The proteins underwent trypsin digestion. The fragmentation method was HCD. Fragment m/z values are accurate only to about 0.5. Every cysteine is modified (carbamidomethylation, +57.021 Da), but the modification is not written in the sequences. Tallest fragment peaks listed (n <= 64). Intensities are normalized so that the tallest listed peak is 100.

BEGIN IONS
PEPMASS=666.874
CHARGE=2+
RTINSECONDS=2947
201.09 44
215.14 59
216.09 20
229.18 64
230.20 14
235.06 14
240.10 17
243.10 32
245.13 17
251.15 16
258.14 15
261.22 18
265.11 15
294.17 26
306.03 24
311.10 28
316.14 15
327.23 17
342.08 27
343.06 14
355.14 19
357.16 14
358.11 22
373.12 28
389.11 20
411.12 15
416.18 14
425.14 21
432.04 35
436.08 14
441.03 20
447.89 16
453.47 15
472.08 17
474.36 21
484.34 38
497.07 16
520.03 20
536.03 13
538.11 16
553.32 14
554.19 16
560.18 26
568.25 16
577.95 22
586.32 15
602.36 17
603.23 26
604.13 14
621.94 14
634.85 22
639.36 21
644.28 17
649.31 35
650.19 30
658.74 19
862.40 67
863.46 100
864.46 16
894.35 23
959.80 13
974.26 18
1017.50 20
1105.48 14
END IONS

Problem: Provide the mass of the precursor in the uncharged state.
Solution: 1331.733 Da [(m/z − 1.00728) × 2].

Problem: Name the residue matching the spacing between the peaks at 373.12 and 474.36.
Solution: With a residue mass of 101.05, threonine (T) matches the gap of 101.24.

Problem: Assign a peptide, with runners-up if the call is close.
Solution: IDLEPYQTLLK
Confidence in the match: 0.98

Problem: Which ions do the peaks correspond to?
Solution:
373.12,y3 +LLK
474.36,y4 +T
602.36,y5 +Q
862.40,y7 +PY
432.04,y7(2+)
229.18,b2 +ID
342.08,b3 +L
568.25,b5 +EP
243.10,y2-NH3
355.14,y3-H2O
201.09,a2